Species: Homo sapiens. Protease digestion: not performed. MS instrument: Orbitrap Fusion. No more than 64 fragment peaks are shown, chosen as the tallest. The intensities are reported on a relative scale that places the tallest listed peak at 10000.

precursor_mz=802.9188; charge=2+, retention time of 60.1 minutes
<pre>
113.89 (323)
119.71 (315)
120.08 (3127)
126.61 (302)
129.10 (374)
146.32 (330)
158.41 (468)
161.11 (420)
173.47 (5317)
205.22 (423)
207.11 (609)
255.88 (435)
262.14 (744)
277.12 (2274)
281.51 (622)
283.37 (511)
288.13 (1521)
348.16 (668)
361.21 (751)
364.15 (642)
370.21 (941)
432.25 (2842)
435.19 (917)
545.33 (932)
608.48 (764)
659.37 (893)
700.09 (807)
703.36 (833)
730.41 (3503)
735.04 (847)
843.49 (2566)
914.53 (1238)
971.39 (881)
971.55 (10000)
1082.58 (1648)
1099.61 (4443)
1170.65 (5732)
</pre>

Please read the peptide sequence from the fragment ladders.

Precursor record: m/z 802.9188 | charge 2+ | neutral mass 1603.823 Da.

y series | from C-terminus | start H2O + H+ (19.018):
y2 262.14: +243.12 = a gap that could be D + K, or R + S
y3 361.21: +99.07 = V
y4 432.25: +71.04 = A
y5 545.33: +113.08 = L/I
y6 659.37: +114.04 = N
y7 730.41: +71.04 = A
y8 843.49: +113.08 = L/I
y9 914.53: +71.04 = A
y10 971.55: +57.02 = G
y11 1099.61: +128.06 = Q
y12 1170.65: +71.04 = A
Intact peptide (MH+) less the final y ion: 434.18 = a gap (residues unknown)

The steps fix [gap 434.18]AQGALANLAV[gap 243.12], where a mass stands for residues that they leave open. Mass does not tell L from I, so L stands for either.

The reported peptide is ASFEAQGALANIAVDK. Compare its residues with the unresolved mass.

Gap 434.18 -> ASFE (434.180)
Gap 243.12 -> DK (243.122)
The peptide's calculated mass is 1603.821 Da.

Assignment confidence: 99%
Ions assigned:
y10 971.55
y12 1170.65
y11 1099.61
y7 730.41
imm F 120.08
y4 432.25
y8 843.49
FE internal 277.12
y11-NH3 1082.58
b3-H2O 288.13
y9 914.53
QGAL internal 370.21
y5 545.33
b4 435.19
y6 659.37
y3 361.21
y2 262.14
FEA internal 348.16
y1-H2O 129.10